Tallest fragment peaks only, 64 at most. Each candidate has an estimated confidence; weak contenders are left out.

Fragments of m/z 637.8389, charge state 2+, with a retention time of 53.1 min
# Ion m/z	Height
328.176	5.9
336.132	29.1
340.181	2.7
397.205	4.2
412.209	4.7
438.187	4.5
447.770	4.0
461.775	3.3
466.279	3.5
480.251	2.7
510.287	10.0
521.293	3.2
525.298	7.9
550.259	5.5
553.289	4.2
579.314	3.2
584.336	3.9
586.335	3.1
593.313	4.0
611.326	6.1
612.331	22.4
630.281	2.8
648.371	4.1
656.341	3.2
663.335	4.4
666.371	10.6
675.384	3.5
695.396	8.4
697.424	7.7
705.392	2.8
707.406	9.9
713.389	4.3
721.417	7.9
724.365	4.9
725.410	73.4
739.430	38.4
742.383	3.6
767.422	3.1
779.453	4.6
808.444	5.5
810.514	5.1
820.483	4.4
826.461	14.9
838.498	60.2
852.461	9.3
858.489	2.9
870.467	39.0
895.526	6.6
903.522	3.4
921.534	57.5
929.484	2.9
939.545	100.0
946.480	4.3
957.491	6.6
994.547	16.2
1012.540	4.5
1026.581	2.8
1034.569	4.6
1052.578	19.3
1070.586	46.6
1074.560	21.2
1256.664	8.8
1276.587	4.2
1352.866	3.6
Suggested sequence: SIKGPELLTMW (near certain, 99%)
Mods: none
Molecular formula: C59H95N13O16S
Monoisotopic mass: 1273.6740 Da
Precursor error: -8.5 ppm
Intensity explained: 61%
Backbone bonds with an ion: 7 of 10
Protein's organism: Homo sapiens
Residues the ladder does not order: S1-I2, G4-E6
Annotation:
ion	m/z
y2+	336.132
internal PEL	340.181
internal GPEL	397.205
b9-NH3++	461.775
y4+	550.259
a6+	584.336
b6+	612.331
y5+	663.335
a7+	697.424
b7-H2O+	707.406
b7+	725.410
a8+	810.514
b8-H2O+	820.483
b8+	838.498
b9-H2O+	921.534
b9+	939.545
y8+	946.480
b10-H2O+	1052.578
b10+	1070.586
y9+	1074.560

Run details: The sample was taken from Homo sapiens. Sample details: material: pleural effusion cells; clinical group: epithelioid malignant pleural mesothelioma; extract: HLA class I peptides (W6/32 immunoprecipitation). The peptides under study were measured in the absence of a protease digestion step. Spectra from Bruker Daltonics timsTOF series.